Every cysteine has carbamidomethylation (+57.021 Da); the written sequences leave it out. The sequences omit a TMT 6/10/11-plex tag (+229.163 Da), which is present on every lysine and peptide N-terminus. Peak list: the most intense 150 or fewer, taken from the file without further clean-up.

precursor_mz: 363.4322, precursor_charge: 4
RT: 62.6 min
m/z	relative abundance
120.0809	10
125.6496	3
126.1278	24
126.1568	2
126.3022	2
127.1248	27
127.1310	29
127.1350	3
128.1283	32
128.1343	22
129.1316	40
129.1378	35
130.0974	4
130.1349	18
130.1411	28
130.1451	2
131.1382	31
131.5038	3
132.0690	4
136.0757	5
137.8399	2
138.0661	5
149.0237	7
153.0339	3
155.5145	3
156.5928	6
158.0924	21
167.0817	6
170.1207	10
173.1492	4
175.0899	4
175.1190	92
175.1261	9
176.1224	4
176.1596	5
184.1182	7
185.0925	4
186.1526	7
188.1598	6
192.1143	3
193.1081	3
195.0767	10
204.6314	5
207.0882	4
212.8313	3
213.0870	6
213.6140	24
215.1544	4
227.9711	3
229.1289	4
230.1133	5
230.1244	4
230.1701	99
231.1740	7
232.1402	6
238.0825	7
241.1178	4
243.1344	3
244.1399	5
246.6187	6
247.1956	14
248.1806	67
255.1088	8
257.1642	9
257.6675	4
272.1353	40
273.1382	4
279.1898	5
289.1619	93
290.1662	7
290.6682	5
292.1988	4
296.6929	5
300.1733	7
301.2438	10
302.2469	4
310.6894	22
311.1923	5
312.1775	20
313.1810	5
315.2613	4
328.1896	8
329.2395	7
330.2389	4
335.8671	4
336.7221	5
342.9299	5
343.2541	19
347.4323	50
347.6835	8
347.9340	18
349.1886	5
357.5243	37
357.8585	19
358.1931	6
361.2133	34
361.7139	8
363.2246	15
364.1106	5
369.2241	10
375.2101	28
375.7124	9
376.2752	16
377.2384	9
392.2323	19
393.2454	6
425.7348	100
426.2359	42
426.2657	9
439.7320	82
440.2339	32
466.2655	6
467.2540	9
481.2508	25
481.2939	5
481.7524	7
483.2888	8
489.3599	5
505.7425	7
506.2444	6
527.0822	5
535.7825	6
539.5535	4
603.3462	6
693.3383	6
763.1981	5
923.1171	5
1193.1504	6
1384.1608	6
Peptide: FSREEM(ox)HNR
ID confidence: 99%
Modifications: oxidation on M6
Mass error: +0.8 ppm
Cleavages seen: 7 of 8
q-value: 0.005
Protein match: Raftlin (RFTN1, Q14699)
Organism: Homo sapiens
Order not fixed by the main ion series: S2-R3
Peaks accounted for: [(175.12, "y1"), (289.16, "y2"), (213.61, "y3^2"), (377.24, "b1"), (310.69, "b3^2"), (375.21, "b4^2"), (439.73, "b5^2"), (158.09, "y1-17"), (272.14, "y2-17"), (603.35, "b3-17"), (347.43, "precursor-64^4"), (120.08, "Imm-F"), (230.17, "cleaved tag"), (126.13, "reporter ion"), (127.12, "reporter ion"), (127.13, "reporter ion"), (127.14, "reporter ion"), (128.13, "reporter ion"), (128.13, "reporter ion"), (129.13, "reporter ion"), (129.14, "reporter ion"), (130.13, "reporter ion"), (130.14, "reporter ion"), (130.15, "reporter ion"), (131.14, "reporter ion"), (176.12, "y1 13C"), (231.17, "cleaved tag 13C"), (273.14, "y2-17 13C"), (290.17, "y2 13C"), (311.19, "b3^2 13C"), (347.68, "precursor-64^4 13C"), (375.71, "b4^2 13C"), (440.23, "b5^2 13C")]

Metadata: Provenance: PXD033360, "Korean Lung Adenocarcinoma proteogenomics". The sample originates from Homo sapiens. Conditions of this sample: material: lung tissue; clinical group: never-smoker lung adenocarcinoma without EGFR or ALK alteration; extract: tryptic peptides, high-pH reversed-phase fraction, global proteome; fraction: 8. Digestion enzyme: trypsin. The fragmentation method was HCD, and the measurements were made on Q Exactive.